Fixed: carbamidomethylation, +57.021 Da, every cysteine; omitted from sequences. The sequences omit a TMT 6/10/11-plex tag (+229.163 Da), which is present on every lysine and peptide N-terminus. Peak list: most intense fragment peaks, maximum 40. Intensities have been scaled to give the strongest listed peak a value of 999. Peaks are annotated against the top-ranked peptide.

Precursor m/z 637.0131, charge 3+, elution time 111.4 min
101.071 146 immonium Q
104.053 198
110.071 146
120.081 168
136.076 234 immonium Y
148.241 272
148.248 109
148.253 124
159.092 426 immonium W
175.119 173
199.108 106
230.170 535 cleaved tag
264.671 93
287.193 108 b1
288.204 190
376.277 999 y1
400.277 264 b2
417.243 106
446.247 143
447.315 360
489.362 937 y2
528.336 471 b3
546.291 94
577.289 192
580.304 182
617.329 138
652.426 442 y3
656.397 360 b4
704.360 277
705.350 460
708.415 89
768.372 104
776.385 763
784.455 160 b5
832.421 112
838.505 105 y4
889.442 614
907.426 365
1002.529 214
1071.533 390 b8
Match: GLQQQN(+0.98)GDWYLK
Estimated probability: 0.95
Mods: deamidation on N6
Calculated monoisotopic mass: 1908.0147 Da
Bonds covered: 9 of 11
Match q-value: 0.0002
Source protein: IQ motif containing GTPase activating protein 1 (IQGAP1, A0ABI7Y4J9)
Organism: Felis catus
Order not fixed by the main ion series: N6-D8

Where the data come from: The biological source of the sample is Felis catus. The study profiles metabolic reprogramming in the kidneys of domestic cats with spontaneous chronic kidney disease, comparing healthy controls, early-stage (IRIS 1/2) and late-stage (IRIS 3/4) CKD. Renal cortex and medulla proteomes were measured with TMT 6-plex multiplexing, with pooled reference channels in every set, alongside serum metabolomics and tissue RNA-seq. Sample details: material: kidney medulla. Proteins were subjected to digestion with trypsin. Data were collected on Orbitrap Fusion Lumos.